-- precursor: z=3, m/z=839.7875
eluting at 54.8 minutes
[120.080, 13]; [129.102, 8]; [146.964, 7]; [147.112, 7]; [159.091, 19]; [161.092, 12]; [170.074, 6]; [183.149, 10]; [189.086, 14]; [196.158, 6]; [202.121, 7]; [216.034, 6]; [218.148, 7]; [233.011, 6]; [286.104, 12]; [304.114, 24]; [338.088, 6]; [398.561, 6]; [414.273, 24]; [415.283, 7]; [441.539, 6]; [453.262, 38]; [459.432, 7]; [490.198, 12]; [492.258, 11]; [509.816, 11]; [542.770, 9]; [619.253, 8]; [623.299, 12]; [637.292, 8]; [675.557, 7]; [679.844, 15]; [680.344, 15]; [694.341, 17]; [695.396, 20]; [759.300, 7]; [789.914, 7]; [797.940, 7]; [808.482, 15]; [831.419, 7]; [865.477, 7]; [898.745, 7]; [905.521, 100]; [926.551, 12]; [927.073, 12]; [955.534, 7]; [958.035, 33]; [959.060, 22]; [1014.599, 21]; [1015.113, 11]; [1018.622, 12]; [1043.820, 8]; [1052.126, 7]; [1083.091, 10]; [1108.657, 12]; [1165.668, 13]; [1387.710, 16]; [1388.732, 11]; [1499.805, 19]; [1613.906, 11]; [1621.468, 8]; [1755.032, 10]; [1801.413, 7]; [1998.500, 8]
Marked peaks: 147.112 (y1 +K); 218.148 (y2 +A); 414.273 (y4 +PV); 695.396 (y7 +GSH); 808.482 (y8 +L); 905.521 (y9 +P); 453.262 (y9(2+)); 1018.622 (y10 +I); 958.035 (y17(2+)); 189.086 (b2 +TS); 304.114 (b3 +D); 490.198 (b4 +W); 637.292 (b10(2+)); 129.102 (y1-H2O); 286.104 (b3-H2O); 161.092 (a2); 492.258 (internal-PLGSH); 120.080 (imm(F)); 159.091 (imm(W))
Putative IDs:
1. TSDWLGYM(ox)RFLIIPLGSHPVAK (confidence 0.99)
Formula: C118H181N29O30S; Calculated monoisotopic mass: 2516.3250 Da; Bonds covered: 12 of 21; Protein's organism: Homo sapiens; Precursor neutral mass: 2516.341 Da

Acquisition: Species: Homo sapiens. enzyme=trypsin. The method of fragmentation was HCD.